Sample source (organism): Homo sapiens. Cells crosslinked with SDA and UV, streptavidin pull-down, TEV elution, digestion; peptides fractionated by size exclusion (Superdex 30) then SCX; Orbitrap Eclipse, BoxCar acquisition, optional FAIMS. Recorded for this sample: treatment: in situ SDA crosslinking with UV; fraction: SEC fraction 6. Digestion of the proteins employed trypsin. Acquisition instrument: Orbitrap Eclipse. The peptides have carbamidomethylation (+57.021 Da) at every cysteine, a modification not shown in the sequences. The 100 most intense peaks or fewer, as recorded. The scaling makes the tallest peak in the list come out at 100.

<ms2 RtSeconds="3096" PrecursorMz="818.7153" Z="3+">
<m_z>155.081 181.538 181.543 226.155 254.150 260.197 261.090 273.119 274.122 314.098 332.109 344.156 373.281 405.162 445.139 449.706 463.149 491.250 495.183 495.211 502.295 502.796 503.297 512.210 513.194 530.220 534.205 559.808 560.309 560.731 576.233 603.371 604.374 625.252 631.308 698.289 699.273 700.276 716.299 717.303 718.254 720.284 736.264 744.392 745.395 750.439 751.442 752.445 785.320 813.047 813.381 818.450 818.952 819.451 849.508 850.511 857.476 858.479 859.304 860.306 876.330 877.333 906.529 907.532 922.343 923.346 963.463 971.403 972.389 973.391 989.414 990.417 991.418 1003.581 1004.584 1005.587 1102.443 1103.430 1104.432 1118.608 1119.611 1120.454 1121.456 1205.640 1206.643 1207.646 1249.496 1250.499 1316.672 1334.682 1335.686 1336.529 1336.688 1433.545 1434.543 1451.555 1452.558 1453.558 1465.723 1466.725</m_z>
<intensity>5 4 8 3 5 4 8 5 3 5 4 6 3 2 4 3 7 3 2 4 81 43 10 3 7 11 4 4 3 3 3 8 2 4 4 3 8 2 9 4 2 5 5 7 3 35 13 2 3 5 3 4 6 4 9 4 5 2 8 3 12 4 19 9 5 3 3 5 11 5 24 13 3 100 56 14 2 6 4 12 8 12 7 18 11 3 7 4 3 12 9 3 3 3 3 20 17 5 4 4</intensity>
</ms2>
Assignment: TGNAGEWCLMESDPGVFTELIK
Estimated confidence: 0.99
Alternatives: nothing close
Modified residues: only the fixed ones
Molecular formula: C107H164N26O36S2
Calculated mass: 2453.1243 Da
Precursor error: -0.1 ppm
From protein: Ubiquitin carboxyl-terminal hydrolase isozyme L5 (UCHL5, Q9Y5K5)
Location: 2-23
Observed mass: 2453.124 Da
Annotation:
1003.581  y_9
502.295  y_9^2+
1004.584  y_9 isotope
502.796  y_9^2+ isotope
750.439  y_6
989.414  b_9
1451.555  b_13
906.529  y_8
1205.640  y_11
1452.558  b_13 isotope
1005.587  y_9 2nd isotope
751.442  y_6 isotope
990.417  b_9 isotope
1118.608  y_10
1334.682  y_12
1120.454  b_10
876.330  b_8
1206.643  y_11 isotope
972.389  b_9-NH3
530.220  b_6
503.297  y_9^2+ 2nd isotope
849.508  y_7
1335.686  y_12 isotope
716.299  b_7
907.532  y_8 isotope
261.090  ME internal
699.273  b_7-NH3
1119.611  y_10 isotope
859.304  b_8-NH3
603.371  y_5
463.149  MESD internal
513.194  b_6-NH3
1121.456  b_10 isotope
1249.496  b_11
1103.430  b_10-NH3
344.156  b_4
1453.558  b_13 2nd isotope
273.119  b_3
973.391  b_9-NH3 isotope
155.081  PG internal
813.047  precursor-NH3^3+
314.098  ESD-H2O internal
971.403  b_9-H2O
254.150  PGV internal
332.109  ESD internal
1250.499  b_11 isotope
1104.432  b_10-NH3 isotope
717.303  b_7 isotope
877.333  b_8 isotope
559.808  y_10^2+
1465.723  y_13
260.197  y_2
850.511  y_7 isotope
631.308  PGVFTE internal
534.205  CLME internal
1466.725  y_13 isotope
512.210  b_6-H2O
1207.646  y_11 2nd isotope
991.418  b_9 2nd isotope
860.306  b_8-NH3 isotope
1336.688  y_12 2nd isotope
274.122  CL internal
1433.545  b_13-H2O
373.281  y_3
1336.529  b_12
813.381  precursor-NH3^3+ isotope
491.250  FTEL internal
1434.543  b_13-H2O isotope
698.289  b_7-H2O
1316.672  y_12-H2O
560.309  y_10^2+ isotope
1102.443  b_10-H2O
405.162  CLM internal
604.374  y_5 isotope
700.276  b_7-NH3 isotope
752.445  y_6 2nd isotope